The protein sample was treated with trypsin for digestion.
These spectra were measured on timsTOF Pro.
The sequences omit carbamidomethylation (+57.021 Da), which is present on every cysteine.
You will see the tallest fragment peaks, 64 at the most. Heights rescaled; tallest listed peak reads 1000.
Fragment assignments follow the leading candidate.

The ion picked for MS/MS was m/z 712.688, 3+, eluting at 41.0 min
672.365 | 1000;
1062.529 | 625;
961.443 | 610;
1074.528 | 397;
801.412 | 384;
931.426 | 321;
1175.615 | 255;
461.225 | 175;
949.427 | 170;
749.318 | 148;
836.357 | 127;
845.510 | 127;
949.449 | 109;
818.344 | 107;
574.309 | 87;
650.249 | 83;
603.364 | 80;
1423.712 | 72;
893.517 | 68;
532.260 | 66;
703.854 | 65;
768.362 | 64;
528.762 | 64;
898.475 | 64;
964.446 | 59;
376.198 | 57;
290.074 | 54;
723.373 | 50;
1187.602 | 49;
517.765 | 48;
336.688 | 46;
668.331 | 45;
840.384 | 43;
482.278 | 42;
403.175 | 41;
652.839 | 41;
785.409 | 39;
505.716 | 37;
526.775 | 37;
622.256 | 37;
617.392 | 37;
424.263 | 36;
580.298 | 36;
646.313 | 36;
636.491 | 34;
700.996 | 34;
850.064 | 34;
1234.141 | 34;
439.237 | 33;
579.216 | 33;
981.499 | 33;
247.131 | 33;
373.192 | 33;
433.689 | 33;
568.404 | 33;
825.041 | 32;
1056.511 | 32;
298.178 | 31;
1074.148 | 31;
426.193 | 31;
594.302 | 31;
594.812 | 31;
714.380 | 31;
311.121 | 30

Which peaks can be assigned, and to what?
672.365: y(6); 336.688: y(6)²⁺; 801.412: y(7) +E; 961.443: y(8) +C; 1074.528: y(9) +L; 1187.602: y(10) +I; 594.302: y(10)²⁺; 579.216: b(4); 650.249: b(5) +A; 749.318: b(6) +V; 836.357: b(7) +S; 949.449: b(8) +L; 1062.529: b(9) +I; 1175.615: b(10) +L; 668.331: b(11)²⁺ +C; 1056.511: y(9)-H2O; 528.762: y(9)-H2O²⁺; 818.344: b(7)-H2O; 931.426: b(8)-H2O; 298.178: internal PLS

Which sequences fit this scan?
YYHDAVSLILCEPLSAER
Probability: 0.99

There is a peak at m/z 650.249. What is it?
What appears at m/z 650.249 is b(5), namely the first 5 residues (YYHDA), charge 1+.

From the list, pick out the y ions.
y6, y7, y8, y9 and y10.

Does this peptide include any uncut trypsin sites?
No missed sites.